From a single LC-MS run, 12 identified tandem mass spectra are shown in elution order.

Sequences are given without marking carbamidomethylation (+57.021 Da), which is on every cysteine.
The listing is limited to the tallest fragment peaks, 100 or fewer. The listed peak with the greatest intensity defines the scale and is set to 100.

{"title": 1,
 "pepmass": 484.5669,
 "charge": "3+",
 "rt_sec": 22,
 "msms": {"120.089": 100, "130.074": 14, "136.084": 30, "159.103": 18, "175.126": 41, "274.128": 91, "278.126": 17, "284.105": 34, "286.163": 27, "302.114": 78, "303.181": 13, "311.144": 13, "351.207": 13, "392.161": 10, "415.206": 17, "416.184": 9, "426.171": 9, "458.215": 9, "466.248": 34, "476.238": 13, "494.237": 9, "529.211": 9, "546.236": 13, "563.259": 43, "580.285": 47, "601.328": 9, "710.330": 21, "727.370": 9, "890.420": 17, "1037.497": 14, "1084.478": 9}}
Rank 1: DWLFYFNYQR (0.99)
Mods: none
Precursor error: +8.2 ppm
Peaks accounted for:
y1: 175.126
y2: 303.181
y3: 466.248
y4: 580.285
y5: 727.370
y6: 890.420
y7: 1037.497
b2: 302.114
b3: 415.206
y2-NH3: 286.163
y4-NH3: 563.259
y5-NH3: 710.330
b2-H2O: 284.105
a2: 274.128
int. FY: 311.144
int. FYF: 458.215

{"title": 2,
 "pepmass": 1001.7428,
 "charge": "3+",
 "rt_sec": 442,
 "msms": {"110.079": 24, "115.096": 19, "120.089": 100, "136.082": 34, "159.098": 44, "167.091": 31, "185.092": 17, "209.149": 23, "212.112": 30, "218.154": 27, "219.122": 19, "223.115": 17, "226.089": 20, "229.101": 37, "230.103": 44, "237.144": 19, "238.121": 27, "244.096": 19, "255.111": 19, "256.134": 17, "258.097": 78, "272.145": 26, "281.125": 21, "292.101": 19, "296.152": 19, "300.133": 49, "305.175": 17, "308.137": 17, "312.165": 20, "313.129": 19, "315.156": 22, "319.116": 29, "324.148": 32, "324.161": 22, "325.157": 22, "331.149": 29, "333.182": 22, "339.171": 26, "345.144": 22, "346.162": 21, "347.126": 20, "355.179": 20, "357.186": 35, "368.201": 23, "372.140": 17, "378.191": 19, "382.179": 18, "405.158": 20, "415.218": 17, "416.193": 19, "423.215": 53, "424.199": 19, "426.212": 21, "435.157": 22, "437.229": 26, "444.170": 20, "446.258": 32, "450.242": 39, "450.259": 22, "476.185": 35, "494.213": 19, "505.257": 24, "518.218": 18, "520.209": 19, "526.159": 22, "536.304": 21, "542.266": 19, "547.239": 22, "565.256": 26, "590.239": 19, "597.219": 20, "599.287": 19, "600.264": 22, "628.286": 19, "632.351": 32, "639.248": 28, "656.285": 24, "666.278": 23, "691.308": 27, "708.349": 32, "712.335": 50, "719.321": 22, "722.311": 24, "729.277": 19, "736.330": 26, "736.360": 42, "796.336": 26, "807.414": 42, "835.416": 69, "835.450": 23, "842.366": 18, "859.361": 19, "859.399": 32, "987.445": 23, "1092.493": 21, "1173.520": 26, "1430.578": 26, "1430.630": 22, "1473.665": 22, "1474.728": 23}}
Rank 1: NPNCGLYSYSDTNSPCWQFFDQFR (0.90)
Mods: only the fixed ones
Precursor error: -10.7 ppm
Peaks accounted for:
y3: 450.242
y4: 565.256
y5: 712.335
y6: 859.399
y7: 987.445
y7++: 494.213
y8: 1173.520
y10: 1430.630
b6: 656.285
y4-H2O: 547.239
y6-NH3: 842.366
b3-H2O: 308.137
b5-NH3: 526.159
b6-NH3: 639.248
a6: 628.286

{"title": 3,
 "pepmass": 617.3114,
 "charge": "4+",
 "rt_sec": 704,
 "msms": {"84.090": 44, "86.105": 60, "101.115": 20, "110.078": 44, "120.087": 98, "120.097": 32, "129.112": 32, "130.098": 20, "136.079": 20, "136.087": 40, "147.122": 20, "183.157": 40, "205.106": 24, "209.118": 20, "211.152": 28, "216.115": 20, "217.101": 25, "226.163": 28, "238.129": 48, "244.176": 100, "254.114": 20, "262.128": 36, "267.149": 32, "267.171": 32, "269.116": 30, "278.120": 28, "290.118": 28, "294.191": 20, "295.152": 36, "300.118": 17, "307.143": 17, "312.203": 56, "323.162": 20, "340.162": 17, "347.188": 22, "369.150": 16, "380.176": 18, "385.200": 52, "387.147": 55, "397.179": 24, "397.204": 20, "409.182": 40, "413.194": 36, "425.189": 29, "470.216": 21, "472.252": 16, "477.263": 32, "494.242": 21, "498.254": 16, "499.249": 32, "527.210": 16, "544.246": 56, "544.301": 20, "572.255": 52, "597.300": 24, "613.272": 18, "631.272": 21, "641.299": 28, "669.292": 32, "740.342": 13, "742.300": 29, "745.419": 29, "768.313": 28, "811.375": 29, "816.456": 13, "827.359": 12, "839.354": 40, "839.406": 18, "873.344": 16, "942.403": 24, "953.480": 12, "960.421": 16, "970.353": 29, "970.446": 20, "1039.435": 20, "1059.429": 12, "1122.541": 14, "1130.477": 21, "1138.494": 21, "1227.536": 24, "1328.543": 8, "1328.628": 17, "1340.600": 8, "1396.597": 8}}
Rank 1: FFGGYPITPSSDIMHAMSVALPK (0.90)
Mods: none
Precursor error: +1.7 ppm
Peaks accounted for:
y7: 745.419
y8: 816.456
y9++: 477.263
b2: 295.152
b4: 409.182
b5: 572.255
b6: 669.292
b18++: 970.446
a2: 267.149
a5: 544.246
a6: 641.299

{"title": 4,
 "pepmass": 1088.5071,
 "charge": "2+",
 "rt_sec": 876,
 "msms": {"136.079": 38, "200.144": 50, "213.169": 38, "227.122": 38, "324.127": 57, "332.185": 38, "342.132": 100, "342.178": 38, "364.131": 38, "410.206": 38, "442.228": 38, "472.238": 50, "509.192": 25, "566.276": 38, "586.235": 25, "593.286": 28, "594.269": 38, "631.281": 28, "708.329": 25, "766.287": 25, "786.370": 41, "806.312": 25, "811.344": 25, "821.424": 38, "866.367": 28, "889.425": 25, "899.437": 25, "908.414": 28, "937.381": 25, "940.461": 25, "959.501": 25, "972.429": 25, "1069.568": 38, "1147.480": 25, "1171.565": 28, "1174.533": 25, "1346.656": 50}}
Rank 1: NLNPEDFYNGLLGYGFSQK (0.90)
Mods: none
Precursor error: -12.7 ppm
Peaks accounted for:
y5: 566.276
y7: 786.370
y8: 899.437
y10: 1069.568
y12: 1346.656
b3: 342.178
b10-NH3: 1147.480
a2: 200.144
int. PEDFYN: 766.287

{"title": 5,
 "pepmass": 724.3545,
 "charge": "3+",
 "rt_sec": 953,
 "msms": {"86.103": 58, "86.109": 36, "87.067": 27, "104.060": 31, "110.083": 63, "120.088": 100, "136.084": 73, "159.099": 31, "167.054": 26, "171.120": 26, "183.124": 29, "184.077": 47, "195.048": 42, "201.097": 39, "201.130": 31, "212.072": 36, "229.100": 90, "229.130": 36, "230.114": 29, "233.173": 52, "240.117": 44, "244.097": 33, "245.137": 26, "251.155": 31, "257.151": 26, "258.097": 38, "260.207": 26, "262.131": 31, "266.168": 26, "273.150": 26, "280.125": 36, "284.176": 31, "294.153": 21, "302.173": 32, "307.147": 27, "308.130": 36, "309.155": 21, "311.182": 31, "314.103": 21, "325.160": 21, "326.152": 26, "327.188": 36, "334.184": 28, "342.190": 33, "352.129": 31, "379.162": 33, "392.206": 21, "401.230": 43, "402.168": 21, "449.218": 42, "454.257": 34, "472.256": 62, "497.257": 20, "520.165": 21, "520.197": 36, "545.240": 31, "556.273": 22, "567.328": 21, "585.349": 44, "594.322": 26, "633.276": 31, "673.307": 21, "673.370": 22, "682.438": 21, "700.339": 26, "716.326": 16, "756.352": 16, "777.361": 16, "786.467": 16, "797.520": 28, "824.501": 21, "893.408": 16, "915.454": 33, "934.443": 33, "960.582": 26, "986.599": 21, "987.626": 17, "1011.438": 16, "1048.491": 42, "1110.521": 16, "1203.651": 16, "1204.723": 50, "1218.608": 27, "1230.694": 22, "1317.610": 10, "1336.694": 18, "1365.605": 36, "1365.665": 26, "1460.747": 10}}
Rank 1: NNLYGMIFGLNSFDITSHK (0.99)
Mods: none
Precursor error: -4.6 ppm
Peaks accounted for:
y2: 284.176
y4: 472.256
y5: 585.349
y6: 700.339
y8: 934.443
y9: 1048.491
y11: 1218.608
y12: 1365.665
y16++: 915.454
b2: 229.100
b3: 342.190
y2-H2O: 266.168
y4-H2O: 454.257
y5-H2O: 567.328
y13-H2O: 1460.747
b2-NH3: 212.072
b3-NH3: 325.160
b5-NH3: 545.240
a2: 201.097
int. ITS: 302.173
int. TSH: 326.152
int. LYG: 334.184
int. YGM: 352.129
int. MIF: 392.206
int. GMIF: 449.218

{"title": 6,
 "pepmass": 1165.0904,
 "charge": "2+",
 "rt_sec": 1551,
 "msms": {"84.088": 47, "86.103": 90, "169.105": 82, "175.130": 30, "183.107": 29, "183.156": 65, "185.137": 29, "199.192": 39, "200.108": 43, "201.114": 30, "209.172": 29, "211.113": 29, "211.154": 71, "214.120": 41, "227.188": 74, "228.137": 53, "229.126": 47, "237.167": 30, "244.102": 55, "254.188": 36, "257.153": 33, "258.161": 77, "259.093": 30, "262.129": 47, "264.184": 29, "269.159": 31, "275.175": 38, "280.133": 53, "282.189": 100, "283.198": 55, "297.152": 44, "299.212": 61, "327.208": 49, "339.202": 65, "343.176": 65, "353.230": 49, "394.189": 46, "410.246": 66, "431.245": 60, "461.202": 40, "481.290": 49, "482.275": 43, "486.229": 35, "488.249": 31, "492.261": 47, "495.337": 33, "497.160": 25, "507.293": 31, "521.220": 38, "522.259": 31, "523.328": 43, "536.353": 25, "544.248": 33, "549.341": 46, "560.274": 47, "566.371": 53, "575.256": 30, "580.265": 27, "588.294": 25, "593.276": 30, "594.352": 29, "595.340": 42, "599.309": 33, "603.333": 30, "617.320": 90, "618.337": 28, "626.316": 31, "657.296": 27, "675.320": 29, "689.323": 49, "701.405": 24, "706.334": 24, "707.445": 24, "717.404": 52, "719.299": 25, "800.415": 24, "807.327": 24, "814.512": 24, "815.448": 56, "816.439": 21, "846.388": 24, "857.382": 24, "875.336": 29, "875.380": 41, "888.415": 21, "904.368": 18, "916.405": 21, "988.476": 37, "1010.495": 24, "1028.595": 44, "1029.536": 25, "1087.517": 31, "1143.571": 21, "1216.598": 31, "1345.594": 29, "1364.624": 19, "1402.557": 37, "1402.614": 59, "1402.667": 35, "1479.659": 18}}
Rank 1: IILNVNFIGEEVLGEEEANAR (0.90)
Mods: none
Precursor error: -12.8 ppm
Peaks accounted for:
y4: 431.245
y5: 560.274
y6: 689.323
y8: 875.380
y9: 988.476
y10: 1087.517
y11: 1216.598
y12: 1345.594
y13: 1402.667
b7: 814.512
y2-NH3: 229.126
y3-NH3: 343.176
y8-H2O: 857.382
b2-H2O: 209.172
b5-NH3: 536.353

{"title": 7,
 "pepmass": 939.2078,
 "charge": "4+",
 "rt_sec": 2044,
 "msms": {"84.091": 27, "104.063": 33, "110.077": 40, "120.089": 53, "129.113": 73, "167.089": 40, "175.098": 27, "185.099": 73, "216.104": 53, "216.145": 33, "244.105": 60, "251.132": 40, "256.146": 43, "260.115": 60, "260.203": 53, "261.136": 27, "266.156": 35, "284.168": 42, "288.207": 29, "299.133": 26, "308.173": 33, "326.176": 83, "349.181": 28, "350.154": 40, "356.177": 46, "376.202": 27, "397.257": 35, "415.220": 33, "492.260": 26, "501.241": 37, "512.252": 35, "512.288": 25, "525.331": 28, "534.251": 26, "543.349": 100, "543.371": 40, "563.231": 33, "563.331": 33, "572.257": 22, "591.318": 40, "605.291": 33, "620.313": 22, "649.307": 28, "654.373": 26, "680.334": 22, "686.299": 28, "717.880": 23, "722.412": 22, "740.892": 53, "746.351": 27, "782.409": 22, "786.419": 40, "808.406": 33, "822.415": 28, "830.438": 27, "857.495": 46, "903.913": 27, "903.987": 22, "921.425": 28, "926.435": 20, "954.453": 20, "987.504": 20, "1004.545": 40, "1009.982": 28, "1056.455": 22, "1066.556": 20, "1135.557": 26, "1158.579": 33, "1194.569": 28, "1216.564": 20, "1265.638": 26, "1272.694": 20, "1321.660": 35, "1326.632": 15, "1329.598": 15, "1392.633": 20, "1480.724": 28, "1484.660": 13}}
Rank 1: SKFEVVAHFINHAYYPDLVMAGEMFANEPSVIK (0.99)
Mods: none
Precursor error: -9.3 ppm
Peaks accounted for:
y2: 260.203
y5: 543.349
y7: 786.419
y8: 857.495
y9: 1004.545
y10: 1135.557
y12: 1321.660
y13: 1392.633
b4: 492.260
b5: 591.318
b9+++: 349.181
b11: 1272.694
b13: 1480.724
b13++: 740.892
b14++: 822.415
b15++: 903.987
b17++: 1009.982
b18++: 1066.556
b26++: 1484.660
y5-H2O: 525.331
y6-H2O: 654.373
y9-NH3: 987.504
int. VAH: 308.173
int. PDL: 326.176
int. MFA: 350.154
int. AHF: 356.177

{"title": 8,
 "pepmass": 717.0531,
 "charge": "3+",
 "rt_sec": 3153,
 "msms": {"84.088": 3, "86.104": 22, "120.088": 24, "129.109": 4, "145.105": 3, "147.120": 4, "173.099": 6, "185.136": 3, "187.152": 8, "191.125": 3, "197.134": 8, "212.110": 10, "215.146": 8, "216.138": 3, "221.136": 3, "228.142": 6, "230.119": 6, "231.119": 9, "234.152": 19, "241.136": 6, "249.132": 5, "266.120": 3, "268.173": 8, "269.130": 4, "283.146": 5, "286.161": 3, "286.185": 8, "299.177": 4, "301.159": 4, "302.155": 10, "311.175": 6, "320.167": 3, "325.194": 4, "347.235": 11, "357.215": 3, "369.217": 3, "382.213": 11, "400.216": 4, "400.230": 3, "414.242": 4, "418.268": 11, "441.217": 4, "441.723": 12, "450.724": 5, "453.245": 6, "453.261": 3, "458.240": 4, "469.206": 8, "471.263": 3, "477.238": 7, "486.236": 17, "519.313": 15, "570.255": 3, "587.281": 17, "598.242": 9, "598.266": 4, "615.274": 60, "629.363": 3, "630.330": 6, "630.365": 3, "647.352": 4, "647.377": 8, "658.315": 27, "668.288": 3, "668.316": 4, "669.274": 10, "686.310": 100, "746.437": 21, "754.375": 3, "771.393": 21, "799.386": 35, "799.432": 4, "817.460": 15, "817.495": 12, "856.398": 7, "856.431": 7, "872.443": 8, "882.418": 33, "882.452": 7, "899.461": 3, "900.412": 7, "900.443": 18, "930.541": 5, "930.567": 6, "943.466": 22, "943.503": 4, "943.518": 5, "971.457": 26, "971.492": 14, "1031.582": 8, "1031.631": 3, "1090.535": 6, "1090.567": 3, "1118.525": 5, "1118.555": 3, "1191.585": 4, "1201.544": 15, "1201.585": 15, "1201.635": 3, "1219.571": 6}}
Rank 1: REAEEAVNAFTLAVETALSK (0.90)
Mods: none
Precursor error: +14.5 ppm
Peaks accounted for:
y2: 234.152
y3: 347.235
y4: 418.268
y5: 519.313
b2: 286.161
b4: 486.236
b5: 615.274
b6: 686.310
b8: 899.461
y2-H2O: 216.138
y6-H2O: 630.330
b2-NH3: 269.130
b4-NH3: 469.206
b5-NH3: 598.242
b6-H2O: 668.288
b6-NH3: 669.274
b8-NH3: 882.418
b8-H2O++: 441.217
b9-NH3++: 477.238
b11-NH3: 1201.544
a1: 129.109
a4: 458.240
a5: 587.281
a6: 658.315
int. AFT-H2O: 302.155
int. AFT: 320.167

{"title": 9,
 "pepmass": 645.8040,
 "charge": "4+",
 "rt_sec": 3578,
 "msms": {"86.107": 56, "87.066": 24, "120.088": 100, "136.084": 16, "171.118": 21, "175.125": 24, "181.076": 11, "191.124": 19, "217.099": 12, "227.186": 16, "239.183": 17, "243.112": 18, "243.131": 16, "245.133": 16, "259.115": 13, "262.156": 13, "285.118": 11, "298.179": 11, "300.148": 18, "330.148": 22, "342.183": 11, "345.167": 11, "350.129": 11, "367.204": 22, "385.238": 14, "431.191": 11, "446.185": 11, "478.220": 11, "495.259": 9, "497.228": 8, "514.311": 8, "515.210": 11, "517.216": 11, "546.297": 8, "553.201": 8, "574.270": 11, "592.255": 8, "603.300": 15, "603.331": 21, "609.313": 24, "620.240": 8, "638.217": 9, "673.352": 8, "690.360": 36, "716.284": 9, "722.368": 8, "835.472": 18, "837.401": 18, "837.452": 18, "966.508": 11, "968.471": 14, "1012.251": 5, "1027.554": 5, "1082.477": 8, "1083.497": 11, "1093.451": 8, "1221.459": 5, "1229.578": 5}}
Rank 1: AFFDSNSNNALGLFNMFSGNAVSR (0.90)
Mods: none
Precursor error: +0.2 ppm
Peaks accounted for:
y1: 175.125
y2: 262.156
y5: 546.297
y6: 603.331
y7: 690.360
y8: 837.401
y9: 968.471
y10: 1082.477
y11: 1229.578
y2-NH3: 245.133
y7-NH3: 673.352
a2: 191.124
int. GNA: 243.112
int. SGNA: 330.148
int. GNAV: 342.183
y10 isotope: 1083.497

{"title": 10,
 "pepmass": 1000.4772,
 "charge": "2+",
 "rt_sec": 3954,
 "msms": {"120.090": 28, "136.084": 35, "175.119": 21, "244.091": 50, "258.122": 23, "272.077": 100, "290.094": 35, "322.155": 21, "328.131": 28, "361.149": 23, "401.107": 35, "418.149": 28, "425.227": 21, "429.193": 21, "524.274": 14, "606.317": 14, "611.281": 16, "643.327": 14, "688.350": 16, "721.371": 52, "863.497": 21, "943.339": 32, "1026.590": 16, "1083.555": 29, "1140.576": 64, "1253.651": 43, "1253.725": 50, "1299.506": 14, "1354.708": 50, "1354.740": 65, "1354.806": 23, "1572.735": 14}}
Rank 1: ECEQVTLGGYVFSLLER (0.90)
Mods: only the fixed ones
Precursor error: -16.1 ppm
Peaks accounted for:
y1: 175.119
y7: 863.497
y8: 1026.590
y9: 1083.555
y10: 1140.576
y11: 1253.725
y12: 1354.740
b2-H2O: 272.077
b3-H2O: 401.107

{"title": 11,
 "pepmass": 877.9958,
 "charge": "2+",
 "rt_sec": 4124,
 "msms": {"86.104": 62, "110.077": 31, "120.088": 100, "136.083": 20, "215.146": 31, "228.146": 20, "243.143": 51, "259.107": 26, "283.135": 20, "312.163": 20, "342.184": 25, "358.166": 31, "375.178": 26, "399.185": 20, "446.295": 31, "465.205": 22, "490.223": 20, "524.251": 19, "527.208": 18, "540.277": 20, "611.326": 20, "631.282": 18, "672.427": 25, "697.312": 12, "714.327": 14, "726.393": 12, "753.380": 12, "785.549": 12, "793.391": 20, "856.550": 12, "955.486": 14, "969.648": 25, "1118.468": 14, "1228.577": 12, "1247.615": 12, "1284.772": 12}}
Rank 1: LEDLSNNIAILIGTLR (0.90)
Mods: none
Precursor error: -9.5 ppm
Peaks accounted for:
y6: 672.427
y7: 785.549
y8: 856.550
y9: 969.648
y12: 1284.772
b2: 243.143
b3: 358.166
b5-H2O: 540.277
a2: 215.146
int. NNI: 342.184

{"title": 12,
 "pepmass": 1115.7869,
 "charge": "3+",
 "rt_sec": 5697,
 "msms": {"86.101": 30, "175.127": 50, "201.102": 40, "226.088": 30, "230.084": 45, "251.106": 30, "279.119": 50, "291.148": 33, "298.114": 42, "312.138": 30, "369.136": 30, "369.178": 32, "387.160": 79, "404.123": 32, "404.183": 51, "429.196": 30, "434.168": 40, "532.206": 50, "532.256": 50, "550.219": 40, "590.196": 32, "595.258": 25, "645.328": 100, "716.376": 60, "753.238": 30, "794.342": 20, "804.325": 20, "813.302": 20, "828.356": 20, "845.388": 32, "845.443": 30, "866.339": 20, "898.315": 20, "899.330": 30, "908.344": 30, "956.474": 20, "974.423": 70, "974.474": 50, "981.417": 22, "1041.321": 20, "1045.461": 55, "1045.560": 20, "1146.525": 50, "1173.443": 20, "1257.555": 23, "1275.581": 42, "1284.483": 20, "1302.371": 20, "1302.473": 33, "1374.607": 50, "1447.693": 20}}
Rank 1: EADAYYDACNELYDMFVETAEEAIQNDR (0.99)
Mods: only the fixed ones
Precursor error: -11.1 ppm
Peaks accounted for:
y3: 404.183
y4: 532.256
y5: 645.328
y6: 716.376
y7: 845.388
y8: 974.474
y9: 1045.461
y10: 1146.525
y11: 1275.581
y12: 1374.607
b4: 387.160
b5: 550.219
b8: 899.330
b10: 1173.443
b11: 1302.473
y7-NH3: 828.356
y8-H2O: 956.474
y11-H2O: 1257.555
b3-H2O: 298.114
b4-H2O: 369.136
b5-H2O: 532.206
b9-H2O: 1041.321
b11-H2O: 1284.483
int. MF: 279.119
int. CNE: 404.123

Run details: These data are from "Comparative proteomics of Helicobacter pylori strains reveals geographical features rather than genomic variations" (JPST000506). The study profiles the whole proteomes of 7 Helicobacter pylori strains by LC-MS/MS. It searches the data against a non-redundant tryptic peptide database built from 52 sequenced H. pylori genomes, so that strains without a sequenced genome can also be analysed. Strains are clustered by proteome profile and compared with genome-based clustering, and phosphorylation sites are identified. Proteins were proteolysed with trypsin.